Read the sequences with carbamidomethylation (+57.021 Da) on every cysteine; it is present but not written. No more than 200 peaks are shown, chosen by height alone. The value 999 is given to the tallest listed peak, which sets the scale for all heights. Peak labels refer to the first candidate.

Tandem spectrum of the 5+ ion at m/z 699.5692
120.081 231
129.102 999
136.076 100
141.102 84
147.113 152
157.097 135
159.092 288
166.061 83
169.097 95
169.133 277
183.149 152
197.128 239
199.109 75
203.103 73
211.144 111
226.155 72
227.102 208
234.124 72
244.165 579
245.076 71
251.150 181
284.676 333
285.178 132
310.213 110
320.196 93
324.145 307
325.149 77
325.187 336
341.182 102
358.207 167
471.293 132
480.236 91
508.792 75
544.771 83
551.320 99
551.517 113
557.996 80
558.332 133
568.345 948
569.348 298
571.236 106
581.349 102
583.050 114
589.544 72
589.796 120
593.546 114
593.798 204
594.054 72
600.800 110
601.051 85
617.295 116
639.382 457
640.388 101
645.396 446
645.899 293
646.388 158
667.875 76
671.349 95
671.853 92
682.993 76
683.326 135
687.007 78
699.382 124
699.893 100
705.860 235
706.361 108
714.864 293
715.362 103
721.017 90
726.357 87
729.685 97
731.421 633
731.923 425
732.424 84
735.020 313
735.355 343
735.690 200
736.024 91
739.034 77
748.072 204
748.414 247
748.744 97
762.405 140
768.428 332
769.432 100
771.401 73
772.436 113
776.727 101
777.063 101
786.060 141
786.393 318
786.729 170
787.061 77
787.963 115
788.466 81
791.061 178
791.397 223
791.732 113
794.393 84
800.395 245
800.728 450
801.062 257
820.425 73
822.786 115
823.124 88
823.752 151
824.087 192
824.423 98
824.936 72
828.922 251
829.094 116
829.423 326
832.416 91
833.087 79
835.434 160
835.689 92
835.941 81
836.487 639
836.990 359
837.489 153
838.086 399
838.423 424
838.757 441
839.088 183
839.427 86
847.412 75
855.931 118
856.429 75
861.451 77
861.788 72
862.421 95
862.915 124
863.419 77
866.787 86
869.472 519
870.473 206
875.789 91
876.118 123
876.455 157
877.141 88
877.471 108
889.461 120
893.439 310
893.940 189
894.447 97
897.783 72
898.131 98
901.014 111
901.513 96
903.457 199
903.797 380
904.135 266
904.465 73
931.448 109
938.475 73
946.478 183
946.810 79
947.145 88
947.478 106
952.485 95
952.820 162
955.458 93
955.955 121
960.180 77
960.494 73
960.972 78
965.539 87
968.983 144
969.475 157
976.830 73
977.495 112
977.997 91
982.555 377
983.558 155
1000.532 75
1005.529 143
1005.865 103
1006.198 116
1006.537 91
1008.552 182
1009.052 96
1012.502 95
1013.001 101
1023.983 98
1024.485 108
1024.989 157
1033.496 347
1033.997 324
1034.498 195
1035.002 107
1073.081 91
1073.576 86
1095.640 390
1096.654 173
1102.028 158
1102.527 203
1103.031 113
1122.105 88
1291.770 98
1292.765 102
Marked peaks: 120.081 = imm. F; 129.102 = a1; 136.076 = imm. Y; 141.102 = int AP-CO; 147.113 = y1; 157.097 = b1; 159.092 = imm. W; 169.097 = int AP; 169.133 = int PV-CO; 183.149 = int PL-CO; 197.128 = int PV; 199.109 = int PE-CO; 211.144 = int PL; 226.155 = y2-H2O; 227.102 = int PE; 244.165 = y2; 284.676 = y5(2+); 285.178 = y5(2+) iso1; 310.213 = int PVL; 320.196 = y6(2+); 324.145 = int WH; 325.149 = int WH iso1; 325.187 = int PLN; 341.182 = y3-NH3; 358.207 = y3; 471.293 = y4; 480.236 = b3; 551.320 = y5-NH3; 568.345 = y5; 569.348 = y5 iso1; 617.295 = b4; 639.382 = y6; 640.388 = y6 iso1; 646.388 = y12(2+); 735.020 = b17(3+); 735.355 = b17(3+) iso1; 735.690 = b17(3+) iso2; 736.024 = b17(3+) iso3; 768.428 = y7; 769.432 = y7 iso1; 800.395 = b19(3+); 800.728 = b19(3+) iso1; 801.062 = b19(3+) iso2; 822.786 = y22(3+); 823.124 = y22(3+) iso1; 835.434 = y15-NH3(2+); 835.941 = y15-NH3(2+) iso1; 838.086 = b20(3+); 838.423 = b20(3+) iso1; 838.757 = b20(3+) iso2; 839.088 = b20(3+) iso3; 847.412 = b6-H2O; 855.931 = b13(2+); 856.429 = b13(2+) iso1; 869.472 = y8; 870.473 = y8 iso1; 875.789 = b21(3+); 876.118 = b21(3+) iso1; 876.455 = b21(3+) iso2; 877.141 = y23(3+); 877.471 = y23(3+) iso1; 952.485 = b23(3+); 952.820 = b23(3+) iso1; 965.539 = y9-NH3; 968.983 = b15(2+); 982.555 = y9; 983.558 = y9 iso1; 1005.529 = y26(3+); 1005.865 = y26(3+) iso1; 1006.198 = y26(3+) iso2; 1006.537 = y26(3+) iso3; 1024.989 = b16-NH3(2+); 1033.496 = b16(2+); 1033.997 = b16(2+) iso1; 1034.498 = b16(2+) iso2; 1035.002 = b16(2+) iso3; 1095.640 = y10; 1102.028 = b17(2+); 1102.527 = b17(2+) iso1; 1103.031 = b17(2+) iso2; 1291.770 = y12; 1292.765 = y12 iso1
Sequences that fit:
1) (carb)-IWHHTFYNELRVAPEEHPVLLTEAPLNPK (65%)
Precursor neutral mass: 3492.810 Da

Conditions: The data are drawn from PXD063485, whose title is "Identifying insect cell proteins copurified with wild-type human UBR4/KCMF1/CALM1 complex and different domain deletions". The material is from Trichoplusia ni. Conditions of this sample: strain: High Five cells; material: purified recombinant human UBR4/KCMF1/CALM1 complex with copurified insect proteins; extract: HisTrap affinity and size-exclusion purification. The proteins underwent trypsin digestion. Instrument used: Orbitrap Exploris 480. Fragmentation used: HCD.